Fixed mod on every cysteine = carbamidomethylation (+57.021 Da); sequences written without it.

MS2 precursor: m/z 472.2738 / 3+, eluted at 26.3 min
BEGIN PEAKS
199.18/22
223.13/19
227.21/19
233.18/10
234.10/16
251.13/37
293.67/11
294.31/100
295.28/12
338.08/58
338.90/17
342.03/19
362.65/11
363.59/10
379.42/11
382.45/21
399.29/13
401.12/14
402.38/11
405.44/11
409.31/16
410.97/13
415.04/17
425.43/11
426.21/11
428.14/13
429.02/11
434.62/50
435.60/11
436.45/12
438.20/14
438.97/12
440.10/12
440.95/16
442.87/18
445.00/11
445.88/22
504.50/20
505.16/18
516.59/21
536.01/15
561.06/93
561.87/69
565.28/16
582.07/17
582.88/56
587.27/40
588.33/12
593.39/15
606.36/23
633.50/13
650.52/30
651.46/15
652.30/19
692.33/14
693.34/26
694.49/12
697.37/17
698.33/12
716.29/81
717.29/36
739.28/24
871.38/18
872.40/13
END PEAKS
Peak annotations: a2 (223.13), b2 (251.13), y2 (294.31), b7^2+ (382.45), y3 (409.31), y12^3+ (434.62), b11^2+ (561.06), y5 (565.28), y11^2+ (582.88), y6 (652.30)
Leading candidate: LHK(+4)PPADSGVDLR(+6) (secure)
PTMs: a SILAC label on K3 and a heavy SILAC label on R13
Formula: C55[13C]6H97[2H]4N19O19
Monoisotopic mass: 1413.7973 Da
Mass error: +1.6 ppm
Cleavages seen: 6 of 12
From protein: Monocarboxylate transporter 4 (SLC16A3, O15427)
Residues: 429-441
Organism: Homo sapiens
Residues the ladder does not order: K3-D7, G9-V10, L12-R13

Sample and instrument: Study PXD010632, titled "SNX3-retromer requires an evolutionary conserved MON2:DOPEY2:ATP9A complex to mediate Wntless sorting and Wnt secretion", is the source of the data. The sample was prepared from Homo sapiens. The sample: strain: RPE-1; material: cell lysate; extract: GFP nanotrap immunoprecipitation; silac channels: GFP (light), GFP-SNX3 (medium), GFP-SNX12 (heavy). Proteins were cut into peptides with trypsin. The instrument in this experiment was LTQ Orbitrap Velos; ions were fragmented by CID. Fragment masses are of low resolution, good to about 0.5 m/z.